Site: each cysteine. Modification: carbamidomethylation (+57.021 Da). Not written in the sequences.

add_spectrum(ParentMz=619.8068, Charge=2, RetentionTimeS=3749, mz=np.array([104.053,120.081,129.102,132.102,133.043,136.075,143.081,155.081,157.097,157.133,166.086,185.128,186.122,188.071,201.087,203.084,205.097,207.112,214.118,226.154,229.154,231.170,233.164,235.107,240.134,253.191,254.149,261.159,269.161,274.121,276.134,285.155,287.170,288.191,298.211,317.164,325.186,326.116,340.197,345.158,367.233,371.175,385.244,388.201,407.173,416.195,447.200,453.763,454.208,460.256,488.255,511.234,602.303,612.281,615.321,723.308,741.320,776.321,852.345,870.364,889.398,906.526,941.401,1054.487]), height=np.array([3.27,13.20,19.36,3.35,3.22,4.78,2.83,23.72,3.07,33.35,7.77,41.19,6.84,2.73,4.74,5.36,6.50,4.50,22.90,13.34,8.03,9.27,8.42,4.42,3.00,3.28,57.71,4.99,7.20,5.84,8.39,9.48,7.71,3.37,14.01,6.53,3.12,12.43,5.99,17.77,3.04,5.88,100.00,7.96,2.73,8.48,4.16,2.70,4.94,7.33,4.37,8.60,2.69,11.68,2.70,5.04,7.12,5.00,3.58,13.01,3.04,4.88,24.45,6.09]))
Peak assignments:
166.086: y1 +F
326.116: y2 +C
454.208: y3 +K
511.234: y4 +G
612.281: y5 +T
741.320: y6 +E
870.364: y7 +E
941.401: y8 +A
1054.487: y9 +I
185.128: b2 +AL
298.211: b3 +I
723.308: y6-H2O
852.345: y7-H2O
157.133: a2
269.161: internal-TGK-H2O
287.170: internal-TGK
447.200: internal-TGKC
120.081: F immonium
133.043: C(cam) immonium
Interpretation: ALIAEETGKCF
Reliability: 0.99
Runners-up: n/a
Modified residues: only the fixed ones
Theoretical neutral mass: 1237.6013 Da
Mass error: -1.8 ppm
Intensity explained: 34%
Bonds covered: 9 of 10
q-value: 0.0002
Neutral mass: 1237.599 Da
Order taken from the database: A1-L2

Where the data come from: The sample is from Homo sapiens. Recorded for this sample: material: prefrontal cortex, sarkosyl-insoluble filament extract; clinical group: FTLD-TDP type C; extract: sarkosyl-insoluble, chymotrypsin digest; fraction: 2. The protease used was chymotrypsin. Instrument and fragmentation method: Q Exactive Plus, HCD.